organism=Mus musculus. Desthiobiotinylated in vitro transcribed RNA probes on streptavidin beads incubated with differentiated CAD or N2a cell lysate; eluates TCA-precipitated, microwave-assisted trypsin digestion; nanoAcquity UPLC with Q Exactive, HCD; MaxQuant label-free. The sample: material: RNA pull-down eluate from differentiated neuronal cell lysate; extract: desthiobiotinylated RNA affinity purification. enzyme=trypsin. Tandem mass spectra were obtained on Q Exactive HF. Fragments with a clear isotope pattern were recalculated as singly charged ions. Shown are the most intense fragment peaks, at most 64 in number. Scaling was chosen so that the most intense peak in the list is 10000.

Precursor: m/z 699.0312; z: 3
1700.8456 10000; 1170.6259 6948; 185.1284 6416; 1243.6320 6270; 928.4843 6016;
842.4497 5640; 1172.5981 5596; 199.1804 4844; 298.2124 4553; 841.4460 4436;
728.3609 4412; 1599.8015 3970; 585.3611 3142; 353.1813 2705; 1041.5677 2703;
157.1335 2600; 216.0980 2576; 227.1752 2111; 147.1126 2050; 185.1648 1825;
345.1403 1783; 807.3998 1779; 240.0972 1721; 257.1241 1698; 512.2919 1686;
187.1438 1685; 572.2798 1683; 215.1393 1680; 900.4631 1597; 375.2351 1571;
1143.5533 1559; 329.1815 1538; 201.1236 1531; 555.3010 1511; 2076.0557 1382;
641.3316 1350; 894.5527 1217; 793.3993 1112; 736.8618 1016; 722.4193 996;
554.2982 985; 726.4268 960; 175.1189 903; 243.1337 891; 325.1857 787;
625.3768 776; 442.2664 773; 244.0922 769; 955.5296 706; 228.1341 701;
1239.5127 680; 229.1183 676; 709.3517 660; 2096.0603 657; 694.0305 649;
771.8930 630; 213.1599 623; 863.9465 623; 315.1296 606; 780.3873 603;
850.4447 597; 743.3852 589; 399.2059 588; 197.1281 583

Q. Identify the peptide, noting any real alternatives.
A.
#1 QQLLEDAQQLSDTLHSLR (prob. 99%)

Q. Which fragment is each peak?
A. 928.48: y8 | 841.45: y7 | 353.18: b3-17 | 1041.57: y9 | 240.10: b2-17 | 257.12: b2 | 512.29: y4 | 375.24: y3 | 726.43: y6 | 175.12: y1 | 625.38: y5 | 709.35: b6-18 | 780.39: b7-18

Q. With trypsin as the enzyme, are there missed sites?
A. The peptide contains none.